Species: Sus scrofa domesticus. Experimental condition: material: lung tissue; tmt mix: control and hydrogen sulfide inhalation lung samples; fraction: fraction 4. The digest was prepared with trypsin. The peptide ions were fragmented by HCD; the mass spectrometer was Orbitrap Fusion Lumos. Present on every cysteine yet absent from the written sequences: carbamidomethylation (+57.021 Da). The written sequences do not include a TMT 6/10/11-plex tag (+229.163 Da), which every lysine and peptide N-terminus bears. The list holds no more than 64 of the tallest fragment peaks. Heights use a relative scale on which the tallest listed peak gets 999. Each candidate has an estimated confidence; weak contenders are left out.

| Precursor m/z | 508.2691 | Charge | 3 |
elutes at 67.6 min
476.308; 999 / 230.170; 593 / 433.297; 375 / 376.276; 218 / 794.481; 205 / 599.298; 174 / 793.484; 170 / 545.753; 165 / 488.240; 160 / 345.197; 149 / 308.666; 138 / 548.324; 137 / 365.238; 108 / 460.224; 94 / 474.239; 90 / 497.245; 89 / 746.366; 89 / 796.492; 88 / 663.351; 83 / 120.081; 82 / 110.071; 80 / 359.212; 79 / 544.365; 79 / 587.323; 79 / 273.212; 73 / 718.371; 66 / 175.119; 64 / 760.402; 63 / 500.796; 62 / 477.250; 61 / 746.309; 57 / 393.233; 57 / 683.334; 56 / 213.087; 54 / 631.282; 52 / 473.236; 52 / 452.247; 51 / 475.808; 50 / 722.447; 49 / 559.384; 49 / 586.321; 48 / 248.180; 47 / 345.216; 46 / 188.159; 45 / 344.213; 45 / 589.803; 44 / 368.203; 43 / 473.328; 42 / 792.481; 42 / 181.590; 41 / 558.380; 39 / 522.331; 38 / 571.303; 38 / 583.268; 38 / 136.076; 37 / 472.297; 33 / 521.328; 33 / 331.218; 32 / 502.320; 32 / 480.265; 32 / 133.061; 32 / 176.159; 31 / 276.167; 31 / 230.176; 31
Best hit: DDRFPDN[Deamidated]GK
Assignment confidence: 99%
Calculated monoisotopic mass: 1521.7829 Da; Error: +1.7 ppm; Share of listed intensity explained: 40%; Bond coverage: 8 of 8; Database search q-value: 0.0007; Order not fixed by the main ion series: none
Peak assignments: 230.170 = intact tag; 433.297 = y2; 376.276 = y1; 599.298 = b3-17; 545.753 = b7^2+; 488.240 = b6^2+; 345.197 = b1; 308.666 = b3^2+; 548.324 = y3; 460.224 = b2; 746.366 = b4-17; 663.351 = y4; 120.081 = immonium F; 760.402 = y5; 589.803 = y8^2+